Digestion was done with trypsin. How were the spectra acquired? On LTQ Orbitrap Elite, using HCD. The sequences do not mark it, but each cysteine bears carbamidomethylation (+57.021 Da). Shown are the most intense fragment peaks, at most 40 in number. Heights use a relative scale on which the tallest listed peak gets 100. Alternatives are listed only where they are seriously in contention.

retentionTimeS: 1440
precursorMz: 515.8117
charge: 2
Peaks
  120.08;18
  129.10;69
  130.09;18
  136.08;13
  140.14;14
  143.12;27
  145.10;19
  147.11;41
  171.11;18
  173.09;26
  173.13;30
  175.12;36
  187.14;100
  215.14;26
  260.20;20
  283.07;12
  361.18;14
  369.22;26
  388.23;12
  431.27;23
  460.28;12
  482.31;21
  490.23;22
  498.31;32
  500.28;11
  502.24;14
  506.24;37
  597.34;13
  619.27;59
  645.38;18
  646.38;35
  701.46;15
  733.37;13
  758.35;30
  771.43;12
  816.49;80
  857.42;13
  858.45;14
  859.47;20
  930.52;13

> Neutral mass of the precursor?
That works out to 1029.609 Da: (m/z − 1.00728) × 2.

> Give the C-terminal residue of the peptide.
K = lysine.

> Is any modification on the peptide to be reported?
No.

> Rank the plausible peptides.
TIDKLAELK
Confidence in the match: confident

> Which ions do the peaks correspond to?
129.10 = y1-18 | 130.09 = y1-17 | 147.11 = y1 | 187.14 = a2 | 215.14 = b2 | 260.20 = y2 | 460.28 = y4 | 701.46 = y6 | 771.43 = b7 | 816.49 = y7

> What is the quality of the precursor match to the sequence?
The theoretical value, m/z 515.8108, yields a relative error of +1.8 ppm.

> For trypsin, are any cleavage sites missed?
Yes, 1; the enzyme did not cut after K4.